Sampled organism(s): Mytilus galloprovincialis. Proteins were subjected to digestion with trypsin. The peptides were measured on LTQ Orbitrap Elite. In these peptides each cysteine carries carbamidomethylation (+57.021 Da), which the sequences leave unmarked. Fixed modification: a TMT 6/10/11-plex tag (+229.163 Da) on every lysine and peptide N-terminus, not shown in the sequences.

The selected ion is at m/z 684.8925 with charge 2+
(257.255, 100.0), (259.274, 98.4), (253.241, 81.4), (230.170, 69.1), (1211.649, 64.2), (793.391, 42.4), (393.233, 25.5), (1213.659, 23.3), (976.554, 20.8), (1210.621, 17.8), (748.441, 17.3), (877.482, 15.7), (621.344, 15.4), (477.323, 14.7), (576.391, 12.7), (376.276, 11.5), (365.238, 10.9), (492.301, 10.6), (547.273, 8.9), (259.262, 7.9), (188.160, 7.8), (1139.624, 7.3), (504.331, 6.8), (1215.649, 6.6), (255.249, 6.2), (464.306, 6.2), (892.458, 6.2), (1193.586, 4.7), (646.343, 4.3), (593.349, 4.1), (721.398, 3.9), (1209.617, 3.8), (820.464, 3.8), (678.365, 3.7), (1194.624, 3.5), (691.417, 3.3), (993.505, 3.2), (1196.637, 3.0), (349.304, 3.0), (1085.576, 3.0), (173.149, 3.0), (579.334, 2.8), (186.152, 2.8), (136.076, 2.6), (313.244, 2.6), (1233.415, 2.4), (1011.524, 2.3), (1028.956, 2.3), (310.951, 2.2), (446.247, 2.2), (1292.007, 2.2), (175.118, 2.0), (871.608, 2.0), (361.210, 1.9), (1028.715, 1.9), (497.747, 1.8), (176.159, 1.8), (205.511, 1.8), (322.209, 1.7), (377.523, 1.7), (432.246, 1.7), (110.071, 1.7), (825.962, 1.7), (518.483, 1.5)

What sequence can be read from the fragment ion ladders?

From precursor m/z 684.8925 and charge 2+, the neutral mass comes to 1367.770 Da.

The y ladder begins at 19.018 (water plus a proton) and is read from the C-terminus:
y1 376.276: +357.258 = K(+229.16)
y2 477.323: +101.047 = T
y3 576.391: +99.068 = V
y4 691.417: +115.026 = D
y5 748.441: +57.024 = G
y6 877.482: +129.041 = E
y7 976.554: +99.072 = V
From the final y ion to the full peptide (MH+): 392.22 = Y with the terminal +229.16

b series, N-terminal end first, starting from the mass of a proton (1.007):
b1 393.233: +392.226 = Y with the terminal +229.16
b2 492.301: +99.068 = V
b3 621.344: +129.043 = E
b4 678.365: +57.021 = G
b5 793.391: +115.026 = D
b6 892.458: +99.067 = V
b7 993.505: +101.047 = T
End of the b ladder to MH+ - H2O: 357.26 = K(+229.16)

The match is YVEGDVTK (calculated mass 1367.770 Da).

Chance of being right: 0.99
Annotated peaks: 230.170 tag ion, 793.391 b5, 393.233 b1, 976.554 y7, 748.441 y5, 877.482 y6, 621.344 b3, 477.323 y2, 576.391 y3, 376.276 y1, 365.238 a1, 492.301 b2, 464.306 a2, 892.458 b6, 593.349 a3, 678.365 b4, 691.417 y4, 993.505 b7, 136.076 imm Y